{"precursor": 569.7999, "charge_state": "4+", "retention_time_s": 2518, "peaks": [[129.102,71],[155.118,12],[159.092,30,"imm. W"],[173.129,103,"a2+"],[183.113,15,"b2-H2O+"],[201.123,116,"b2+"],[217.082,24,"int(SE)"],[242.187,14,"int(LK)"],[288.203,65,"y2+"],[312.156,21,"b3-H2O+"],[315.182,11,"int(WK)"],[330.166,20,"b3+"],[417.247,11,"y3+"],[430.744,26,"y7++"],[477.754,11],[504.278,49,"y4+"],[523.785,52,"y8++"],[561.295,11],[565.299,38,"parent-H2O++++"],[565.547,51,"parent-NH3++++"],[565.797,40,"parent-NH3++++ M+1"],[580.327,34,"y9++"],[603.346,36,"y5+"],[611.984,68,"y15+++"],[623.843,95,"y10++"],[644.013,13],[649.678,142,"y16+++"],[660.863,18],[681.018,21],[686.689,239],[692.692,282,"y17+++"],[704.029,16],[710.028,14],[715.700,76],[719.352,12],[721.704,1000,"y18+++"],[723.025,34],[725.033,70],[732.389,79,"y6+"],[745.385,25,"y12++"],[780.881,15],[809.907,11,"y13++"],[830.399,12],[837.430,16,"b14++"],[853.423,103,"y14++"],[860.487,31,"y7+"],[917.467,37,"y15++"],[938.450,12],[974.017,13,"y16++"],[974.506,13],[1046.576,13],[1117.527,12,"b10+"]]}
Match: LSELKSENESLWKEVSELR (confidence 99%)
Modifications: none; Chemical formula: C99H162N26O35; Calculated mass: 2275.1696 Da; Mass error: +0.4 ppm

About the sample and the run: Conditions of this sample: run type: standard. The fragmentation method was HCD. Origin: chemical peptide synthesis.